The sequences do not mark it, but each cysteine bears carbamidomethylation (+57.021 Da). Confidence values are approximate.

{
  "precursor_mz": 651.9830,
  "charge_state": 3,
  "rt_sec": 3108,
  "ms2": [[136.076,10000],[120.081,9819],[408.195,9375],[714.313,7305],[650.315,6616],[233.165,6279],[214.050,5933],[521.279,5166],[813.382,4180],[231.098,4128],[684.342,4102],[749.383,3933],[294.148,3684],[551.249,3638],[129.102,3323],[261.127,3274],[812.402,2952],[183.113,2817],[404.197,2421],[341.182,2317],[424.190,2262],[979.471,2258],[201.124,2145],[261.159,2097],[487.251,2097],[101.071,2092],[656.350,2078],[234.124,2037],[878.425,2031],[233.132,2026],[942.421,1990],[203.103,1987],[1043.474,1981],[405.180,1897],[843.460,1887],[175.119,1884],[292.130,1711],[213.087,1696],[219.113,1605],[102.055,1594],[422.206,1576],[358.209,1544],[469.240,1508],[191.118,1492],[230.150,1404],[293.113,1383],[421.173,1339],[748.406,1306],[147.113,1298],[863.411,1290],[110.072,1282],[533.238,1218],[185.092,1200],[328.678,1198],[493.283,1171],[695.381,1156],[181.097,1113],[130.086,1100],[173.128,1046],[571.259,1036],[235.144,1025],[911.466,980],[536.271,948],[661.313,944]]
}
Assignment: FIM[Oxidation]LYQVTEVYEQM[Oxidation]K
Certainty: 0.99
Other candidates: none in contention
Mods: oxidation on M3 and oxidation on M14
Theoretical neutral mass: 1952.9264 Da
Mass error: +0.4 ppm
Cleavages seen: 13 of 14
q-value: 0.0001
Species: Homo sapiens
Residues whose order the peaks leave open: F1-I2
Identified fragments: 136.076: Imm-Y | 120.081: Imm-F | 408.195: b3 | 714.313: y5 | 650.315: y5-CH4SO | 233.165: a2 | 521.279: b4 | 813.382: y6 | 231.098: int. TE | 684.342: b5 | 749.383: y6-CH4SO | 294.148: y2 | 551.249: y4 | 129.102: y1-H2O | 261.127: int. IM[Oxidation] | 812.402: b6 | 183.113: int. VT-H2O | 404.197: y3-H2O | 424.190: int. M[Oxidation]LY | 979.471: y8-CH4SO | 201.124: int. VT | 261.159: b2 | 487.251: y4-CH4SO | 101.071: Imm-Q | 656.350: a5 | 878.425: y7-CH4SO | 233.132: int. IM[Oxidation]-CO | 942.421: y7 | 203.103: int. TE-CO | 1043.474: y8 | 405.180: y3-NH3 | 292.130: int. YQ | 213.087: int. TE-H2O | 102.055: Imm-E | 422.206: y3 | 358.209: y3-CH4SO | 230.150: y2-CH4SO | 293.113: int. YE | 421.173: int. YEQ | 748.406: b6-CH4SO | 147.113: y1 | 533.238: y4-H2O | 493.283: a4 | 130.086: y1-NH3 | 173.128: int. VT-CO | 911.466: b7

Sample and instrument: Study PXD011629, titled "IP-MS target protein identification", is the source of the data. The sample: material: SDS-PAGE gel band of immunoprecipitate; treatment: immunoprecipitation with monoclonal antibody; extract: antibody pull-down, in-gel digest. Cleavage enzyme: trypsin. The method of fragmentation was HCD.